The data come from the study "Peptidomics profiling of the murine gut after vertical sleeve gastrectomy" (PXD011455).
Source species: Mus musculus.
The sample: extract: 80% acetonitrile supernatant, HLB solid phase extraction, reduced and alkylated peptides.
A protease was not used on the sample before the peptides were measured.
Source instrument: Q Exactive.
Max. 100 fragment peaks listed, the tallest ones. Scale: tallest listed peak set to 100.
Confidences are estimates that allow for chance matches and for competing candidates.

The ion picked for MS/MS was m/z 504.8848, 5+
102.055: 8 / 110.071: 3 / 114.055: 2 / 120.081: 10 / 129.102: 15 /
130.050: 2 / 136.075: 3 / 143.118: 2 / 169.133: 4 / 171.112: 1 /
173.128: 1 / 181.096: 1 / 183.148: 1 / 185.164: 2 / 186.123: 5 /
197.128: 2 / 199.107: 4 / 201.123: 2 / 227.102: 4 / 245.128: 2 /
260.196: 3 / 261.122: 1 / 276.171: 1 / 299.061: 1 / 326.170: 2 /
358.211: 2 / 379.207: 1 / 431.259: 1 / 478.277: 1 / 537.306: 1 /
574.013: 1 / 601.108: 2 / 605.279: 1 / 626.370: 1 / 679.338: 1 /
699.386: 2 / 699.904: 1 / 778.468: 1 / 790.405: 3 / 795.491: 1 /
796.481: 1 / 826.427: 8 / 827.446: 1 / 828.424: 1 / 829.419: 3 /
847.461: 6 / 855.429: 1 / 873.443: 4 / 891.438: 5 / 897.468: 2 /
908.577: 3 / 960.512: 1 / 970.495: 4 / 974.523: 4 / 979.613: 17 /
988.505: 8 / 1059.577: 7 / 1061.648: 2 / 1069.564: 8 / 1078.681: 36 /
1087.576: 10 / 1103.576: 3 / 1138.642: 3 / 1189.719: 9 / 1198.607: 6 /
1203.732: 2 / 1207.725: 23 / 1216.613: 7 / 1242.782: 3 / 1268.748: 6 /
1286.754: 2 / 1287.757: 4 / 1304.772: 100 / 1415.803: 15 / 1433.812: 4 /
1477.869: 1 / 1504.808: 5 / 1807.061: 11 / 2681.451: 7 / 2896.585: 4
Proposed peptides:
1. (+42.01)-AFKDTGKTPVEPEVAIHRIRIT | almost certain, 99%
PTMs: acetylation on the N-terminus; Formula: C113H186N32O33; Intensity explained: 73%; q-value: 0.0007; Protein's organism: Mus musculus; Observed mass: 2519.388 Da
Identified fragments: y1-H2O (102.06) | imm H (110.07) | b1 (114.06) | imm F (120.08) | VA-CO internal (143.12) | PV-CO internal (169.13) | VA internal (171.11) | TP-H2O internal (181.10) | y3-H2O 2+ (186.12) | PV internal (197.13) | TP internal (199.11) | EP internal (227.10) | b2 (261.12) | FK internal (276.17) | PVE internal (326.17) | y6-NH3 (778.47) | b7 (790.41) | y6 (795.49) | b8-H2O (873.44) | y7 (908.58) | a9 (960.51) | b9-H2O (970.50) | y8 (979.61) | b9 (988.51) | a10 (1059.58) | y9-NH3 (1061.65) | b10-H2O (1069.56) | y9 (1078.68) | b10 (1087.58) | y10-H2O (1189.72) | b11-H2O (1198.61) | y10 (1207.73) | b11 (1216.61) | y11-H2O (1286.75) | y11-NH3 (1287.76) | y11 (1304.77) | y12-H2O (1415.80) | y12 (1433.81)